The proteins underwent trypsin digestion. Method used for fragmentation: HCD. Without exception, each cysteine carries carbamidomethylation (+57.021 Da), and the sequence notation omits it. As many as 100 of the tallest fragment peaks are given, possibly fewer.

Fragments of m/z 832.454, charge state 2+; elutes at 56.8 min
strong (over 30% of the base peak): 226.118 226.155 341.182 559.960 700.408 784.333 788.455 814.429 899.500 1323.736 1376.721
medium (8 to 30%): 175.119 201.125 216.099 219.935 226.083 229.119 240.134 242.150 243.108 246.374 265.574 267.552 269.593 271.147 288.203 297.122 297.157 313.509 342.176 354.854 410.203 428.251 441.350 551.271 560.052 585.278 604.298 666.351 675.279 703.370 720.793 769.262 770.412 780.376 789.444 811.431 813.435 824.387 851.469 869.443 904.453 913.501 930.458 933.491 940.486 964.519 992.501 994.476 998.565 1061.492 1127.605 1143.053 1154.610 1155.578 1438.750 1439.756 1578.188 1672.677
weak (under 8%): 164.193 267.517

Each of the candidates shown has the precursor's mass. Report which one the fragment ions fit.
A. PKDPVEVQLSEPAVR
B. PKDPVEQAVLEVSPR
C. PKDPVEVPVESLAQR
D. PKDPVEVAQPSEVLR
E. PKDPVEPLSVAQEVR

The answer is D. b and y ions that find a matching peak: 9 for A, 10 for B, 10 for C, 13 for D and 8 for E.

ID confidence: firm, 99%
Identified fragments: y1+ at 175.119 | y2+ at 288.203 | y6+ at 700.408 | y8+ at 899.500 | y9+ at 998.565 | y10+ at 1127.605 | y12+ at 1323.736 | y13+ at 1438.750 | b2+ at 226.155 | b3+ at 341.182 | b6+ at 666.351 | b9+ at 964.519 | b13+ at 1376.721 | y7-NH3+ at 811.431 | internal AQP at 297.157 | y13+ iso1 at 1439.756